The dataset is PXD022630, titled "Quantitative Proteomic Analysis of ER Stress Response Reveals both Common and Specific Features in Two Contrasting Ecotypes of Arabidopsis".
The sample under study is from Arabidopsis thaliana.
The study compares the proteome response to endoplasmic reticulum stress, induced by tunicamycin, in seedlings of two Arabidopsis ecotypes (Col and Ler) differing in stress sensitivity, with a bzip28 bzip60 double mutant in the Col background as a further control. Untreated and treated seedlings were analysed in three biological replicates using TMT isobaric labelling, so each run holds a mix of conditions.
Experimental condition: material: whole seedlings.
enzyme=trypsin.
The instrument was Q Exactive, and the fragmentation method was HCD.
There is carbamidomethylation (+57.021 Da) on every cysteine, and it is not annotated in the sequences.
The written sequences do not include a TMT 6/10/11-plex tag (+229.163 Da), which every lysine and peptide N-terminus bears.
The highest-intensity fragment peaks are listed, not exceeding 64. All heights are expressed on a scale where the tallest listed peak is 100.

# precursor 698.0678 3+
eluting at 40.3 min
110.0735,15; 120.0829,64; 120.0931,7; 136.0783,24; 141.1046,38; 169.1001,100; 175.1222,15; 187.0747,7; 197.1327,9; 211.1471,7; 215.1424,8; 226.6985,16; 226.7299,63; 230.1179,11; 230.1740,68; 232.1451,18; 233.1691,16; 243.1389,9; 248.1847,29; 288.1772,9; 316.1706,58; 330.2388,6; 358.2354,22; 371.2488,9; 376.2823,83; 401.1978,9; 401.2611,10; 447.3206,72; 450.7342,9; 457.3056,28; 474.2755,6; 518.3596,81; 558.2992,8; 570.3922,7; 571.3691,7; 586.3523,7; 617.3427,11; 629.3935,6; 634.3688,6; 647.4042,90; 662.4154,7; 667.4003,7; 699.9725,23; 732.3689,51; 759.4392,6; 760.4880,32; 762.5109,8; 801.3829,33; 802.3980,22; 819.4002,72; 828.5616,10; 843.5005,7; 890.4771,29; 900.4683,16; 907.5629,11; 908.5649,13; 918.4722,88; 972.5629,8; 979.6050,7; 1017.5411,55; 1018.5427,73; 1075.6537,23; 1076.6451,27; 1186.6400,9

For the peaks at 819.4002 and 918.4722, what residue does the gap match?
Here the gap is 99.0720, a match for valine (V) with its residue mass of 99.0684.

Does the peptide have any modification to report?
No modification to report.

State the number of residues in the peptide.
It has 15 residues.

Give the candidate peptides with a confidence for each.
QVCDSVVPAFLEAAK
Reliability: 99%

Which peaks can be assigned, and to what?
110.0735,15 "none"; 120.0829,64 "immonium F"; 120.0931,7 "none"; 136.0783,24 "none"; 141.1046,38 "int(PA-CO)"; 169.1001,100 "int(PA)"; 175.1222,15 "none"; 187.0747,7 "none"; 197.1327,9 "int(VP)"; 211.1471,7 "none"; 215.1424,8 "int(LE-CO)"; 226.6985,16 "none"; 226.7299,63 "none"; 230.1179,11 "none"; 230.1740,68 "intact tag"; 232.1451,18 "none"; 233.1691,16 "none"; 243.1389,9 "int(LE)"; 248.1847,29 "none"; 288.1772,9 "none"; 316.1706,58 "int(PAF)"; 330.2388,6 "a1"; 358.2354,22 "b1"; 371.2488,9 "none"; 376.2823,83 "y1"; 401.1978,9 "none"; 401.2611,10 "none"; 447.3206,72 "y2"; 450.7342,9 "none"; 457.3056,28 "b2"; 474.2755,6 "none"; 518.3596,81 "y3"; 558.2992,8 "int(PAFLE)"; 570.3922,7 "none"; 571.3691,7 "none"; 586.3523,7 "none"; 617.3427,11 "b3"; 629.3935,6 "y4-H2O"; 634.3688,6 "none"; 647.4042,90 "y4"; 662.4154,7 "none"; 667.4003,7 "none"; 699.9725,23 "none"; 732.3689,51 "b4"; 759.4392,6 "none"; 760.4880,32 "y5"; 762.5109,8 "none"; 801.3829,33 "b5-H2O"; 802.3980,22 "b5-H2O isotope"; 819.4002,72 "b5"; 828.5616,10 "none"; 843.5005,7 "none"; 890.4771,29 "a6"; 900.4683,16 "b6-H2O"; 907.5629,11 "y6"; 908.5649,13 "none"; 918.4722,88 "b6"; 972.5629,8 "none"; 979.6050,7 "none"; 1017.5411,55 "b7"; 1018.5427,73 "none"; 1075.6537,23 "y8"; 1076.6451,27 "y8 isotope"; 1186.6400,9 "none"

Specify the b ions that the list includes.
b1, b2, b3, b4, b5, b6 and b7.

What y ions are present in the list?
y1, y2, y3, y4, y5, y6 and y8.

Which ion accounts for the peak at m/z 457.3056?
m/z 457.3056, ion b2, the first 2 residues (QV), charge 1+.